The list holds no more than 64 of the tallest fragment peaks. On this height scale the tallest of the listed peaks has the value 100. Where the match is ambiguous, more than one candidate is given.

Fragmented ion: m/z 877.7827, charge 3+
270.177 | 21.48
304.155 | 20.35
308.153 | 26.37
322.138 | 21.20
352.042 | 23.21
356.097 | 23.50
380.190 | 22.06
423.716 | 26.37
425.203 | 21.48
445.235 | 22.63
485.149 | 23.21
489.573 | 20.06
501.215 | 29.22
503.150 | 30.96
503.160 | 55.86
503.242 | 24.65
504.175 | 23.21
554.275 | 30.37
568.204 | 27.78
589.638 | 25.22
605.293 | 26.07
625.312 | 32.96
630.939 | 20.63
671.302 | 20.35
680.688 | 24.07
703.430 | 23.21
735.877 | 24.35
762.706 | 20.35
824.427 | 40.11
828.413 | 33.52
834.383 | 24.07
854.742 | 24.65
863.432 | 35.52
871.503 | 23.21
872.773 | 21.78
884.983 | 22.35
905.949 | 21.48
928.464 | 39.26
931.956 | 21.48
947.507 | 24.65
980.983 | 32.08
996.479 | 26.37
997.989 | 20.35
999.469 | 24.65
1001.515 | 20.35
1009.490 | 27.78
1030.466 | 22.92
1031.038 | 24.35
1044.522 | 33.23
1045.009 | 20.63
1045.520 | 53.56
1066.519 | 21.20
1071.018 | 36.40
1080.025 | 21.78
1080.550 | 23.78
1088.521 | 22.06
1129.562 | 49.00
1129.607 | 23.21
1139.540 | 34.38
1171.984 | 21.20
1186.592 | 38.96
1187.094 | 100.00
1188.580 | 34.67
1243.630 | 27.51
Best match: DEEEIKATNPVATERFGTVAVNLQ
Confidence: 90%
Modifications: none | Formula: C113H183N31O41 | Precursor error: +2.8 ppm | Share of listed intensity explained: 24% | Bond coverage: 7 of 23 | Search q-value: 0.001 | Measured neutral mass: 2630.326 Da | Specificity: one end was not made by the enzyme | Residues whose order the peaks leave open: D1-E3, I5-N9, P10-V19, L23-Q24
Assigned peaks: 1129.607 y21²⁺, 503.160 b4, 1030.466 b9, 1044.522 b19²⁺, 1080.025 b20²⁺, 1129.562 b21²⁺, 1186.592 b22²⁺, 485.149 b4-H2O, 605.293 b11-NH3²⁺, 1071.018 b20-H2O²⁺, 1187.094 b22²⁺+i

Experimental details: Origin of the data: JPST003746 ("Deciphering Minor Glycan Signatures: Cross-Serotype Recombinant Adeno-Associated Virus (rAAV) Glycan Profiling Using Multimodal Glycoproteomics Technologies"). The sample: organism: adeno-associated virus (recombinant vector); material: purified recombinant AAV vector preparation. Proteins were digested with Asp-N. The instrument in this experiment was timsTOF fleX MALDI-2.